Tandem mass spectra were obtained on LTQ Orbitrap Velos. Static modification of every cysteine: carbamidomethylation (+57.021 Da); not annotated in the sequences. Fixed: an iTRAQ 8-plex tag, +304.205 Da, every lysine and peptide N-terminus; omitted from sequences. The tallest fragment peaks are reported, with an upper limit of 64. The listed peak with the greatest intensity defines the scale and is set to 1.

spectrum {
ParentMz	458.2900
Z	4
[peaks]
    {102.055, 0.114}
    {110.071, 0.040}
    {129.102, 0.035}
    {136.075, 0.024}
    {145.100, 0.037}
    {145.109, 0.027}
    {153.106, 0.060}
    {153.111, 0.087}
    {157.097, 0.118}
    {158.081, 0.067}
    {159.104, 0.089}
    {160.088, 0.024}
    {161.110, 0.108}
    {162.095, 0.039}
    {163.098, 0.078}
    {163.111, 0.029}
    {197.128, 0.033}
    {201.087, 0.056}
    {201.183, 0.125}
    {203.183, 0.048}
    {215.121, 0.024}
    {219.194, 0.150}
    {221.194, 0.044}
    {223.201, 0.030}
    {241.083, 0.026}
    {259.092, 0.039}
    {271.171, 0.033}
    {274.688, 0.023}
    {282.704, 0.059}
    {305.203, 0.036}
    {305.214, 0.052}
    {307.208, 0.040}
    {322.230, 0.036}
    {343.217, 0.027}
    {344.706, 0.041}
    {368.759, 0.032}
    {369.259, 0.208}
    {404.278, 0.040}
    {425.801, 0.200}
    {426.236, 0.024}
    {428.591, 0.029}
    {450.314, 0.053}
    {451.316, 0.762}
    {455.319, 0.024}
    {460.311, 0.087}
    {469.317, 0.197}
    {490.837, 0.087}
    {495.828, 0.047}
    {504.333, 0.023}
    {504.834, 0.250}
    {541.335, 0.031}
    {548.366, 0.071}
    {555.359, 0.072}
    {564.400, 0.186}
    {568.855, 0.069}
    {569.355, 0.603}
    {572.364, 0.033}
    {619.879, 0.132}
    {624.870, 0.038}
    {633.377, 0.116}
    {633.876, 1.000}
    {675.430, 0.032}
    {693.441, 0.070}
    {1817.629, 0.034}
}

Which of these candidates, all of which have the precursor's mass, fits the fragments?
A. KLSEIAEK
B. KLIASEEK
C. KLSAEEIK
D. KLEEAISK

Choose C, KLSAEEIK. Tally of matched b and y ions: 4 for A, 3 for B, 10 for C and 3 for D.

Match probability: 99%
Peak identities: 102.055 = Imm-E, 201.087 = int AE, 241.083 = int EE-H2O, 259.092 = int EE, 282.704 = y2++, 305.214 = cleaved tag, 369.259 = b1++, 425.801 = b2++, 451.316 = y1+, 460.311 = b3-H2O++, 469.317 = b3++, 495.828 = b4-H2O++, 504.834 = b4++, 564.400 = y2+, 569.355 = b5++, 624.870 = b6-H2O++, 633.876 = b6++, 675.430 = y3-H2O+, 693.441 = y3+